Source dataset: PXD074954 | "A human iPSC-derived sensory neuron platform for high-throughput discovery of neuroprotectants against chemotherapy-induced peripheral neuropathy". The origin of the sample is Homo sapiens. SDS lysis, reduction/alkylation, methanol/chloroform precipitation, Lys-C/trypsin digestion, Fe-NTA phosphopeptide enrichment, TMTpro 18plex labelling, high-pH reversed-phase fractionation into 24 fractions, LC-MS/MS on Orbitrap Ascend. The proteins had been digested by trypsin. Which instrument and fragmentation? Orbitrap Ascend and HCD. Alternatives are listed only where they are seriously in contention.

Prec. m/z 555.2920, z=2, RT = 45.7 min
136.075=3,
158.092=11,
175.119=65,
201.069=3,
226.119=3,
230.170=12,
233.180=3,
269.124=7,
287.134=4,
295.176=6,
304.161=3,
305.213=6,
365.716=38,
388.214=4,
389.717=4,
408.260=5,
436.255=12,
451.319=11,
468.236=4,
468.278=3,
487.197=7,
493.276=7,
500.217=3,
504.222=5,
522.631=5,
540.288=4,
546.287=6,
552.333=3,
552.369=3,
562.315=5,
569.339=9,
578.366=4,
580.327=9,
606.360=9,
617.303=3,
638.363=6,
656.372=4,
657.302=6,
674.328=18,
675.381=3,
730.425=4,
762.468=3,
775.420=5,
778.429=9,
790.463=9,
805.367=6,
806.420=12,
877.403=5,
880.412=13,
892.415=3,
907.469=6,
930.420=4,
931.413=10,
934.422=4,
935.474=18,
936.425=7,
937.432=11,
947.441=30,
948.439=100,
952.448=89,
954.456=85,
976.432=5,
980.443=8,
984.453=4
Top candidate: (+304.21)-MGLS(-18.01)MER
P(correct): 90%
Modified residues: a TMTpro tag on the N-terminus and dehydration on S4
Monoisotopic mass: 1108.5694 Da
Explained intensity: 25%
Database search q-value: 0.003
Source protein: Heterogeneous nuclear ribonucleoprotein M (HNRNPM, P52272)
Position in protein: 525-531
Protein's organism: Homo sapiens
Neutral mass: 1108.569 Da
Order not fixed by the main ion series: none
Assignments: y1 = 175.119; y6 = 674.328; b1 = 436.255; b5 = 806.420; y1-NH3 = 158.092; a5 = 778.429; b3 = 606.360; y4-NH3 = 487.197; b2 = 493.276; cleaved tag = 305.213; y6-NH3 = 657.302; precursor-H2O²⁺ = 546.287; y4 = 504.222; a1 = 408.260; y2-NH3 = 287.134; a3 = 578.366; y5 = 617.303; y2 = 304.161; b4 = 675.381